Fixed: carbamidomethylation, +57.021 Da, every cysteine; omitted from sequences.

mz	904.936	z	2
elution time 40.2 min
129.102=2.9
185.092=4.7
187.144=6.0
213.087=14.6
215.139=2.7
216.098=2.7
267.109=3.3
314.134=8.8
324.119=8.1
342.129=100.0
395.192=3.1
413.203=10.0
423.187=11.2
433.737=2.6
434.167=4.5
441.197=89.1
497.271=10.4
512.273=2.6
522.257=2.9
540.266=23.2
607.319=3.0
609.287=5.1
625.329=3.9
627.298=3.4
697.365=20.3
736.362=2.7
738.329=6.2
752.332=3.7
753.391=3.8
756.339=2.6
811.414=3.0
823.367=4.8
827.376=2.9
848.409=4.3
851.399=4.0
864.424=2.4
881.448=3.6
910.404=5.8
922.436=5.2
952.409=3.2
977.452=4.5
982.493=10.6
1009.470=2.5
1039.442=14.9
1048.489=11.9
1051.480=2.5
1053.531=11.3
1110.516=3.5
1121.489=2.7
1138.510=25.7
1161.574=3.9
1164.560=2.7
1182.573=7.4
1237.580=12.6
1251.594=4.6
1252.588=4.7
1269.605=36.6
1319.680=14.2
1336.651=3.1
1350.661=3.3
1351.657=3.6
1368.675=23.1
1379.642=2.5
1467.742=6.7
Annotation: y8 (848.409), y9 +E (977.452), y10 +A (1048.489), y11 +I (1161.574), y12 +W(diox) (1379.642), b2 +TL (215.139), y1-H2O (129.102), b4-NH3 (413.203), a2 (187.144)
Possible peptides:
#1 TLSQW(diox)IAENQDSLGSK (0.40)
Measured neutral mass: 1807.857 Da

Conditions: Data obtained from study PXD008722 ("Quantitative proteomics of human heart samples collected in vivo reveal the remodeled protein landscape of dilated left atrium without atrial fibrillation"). Source organism: Homo sapiens. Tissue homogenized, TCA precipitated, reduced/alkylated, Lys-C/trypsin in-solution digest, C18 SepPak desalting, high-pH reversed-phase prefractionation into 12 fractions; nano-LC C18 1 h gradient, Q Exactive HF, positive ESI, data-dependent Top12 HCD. Sample conditions: material: right atrium biopsy; clinical group: mitral valve regurgitation; fraction: 7. Cleavage enzyme: trypsin. Precursor fragmentation: HCD.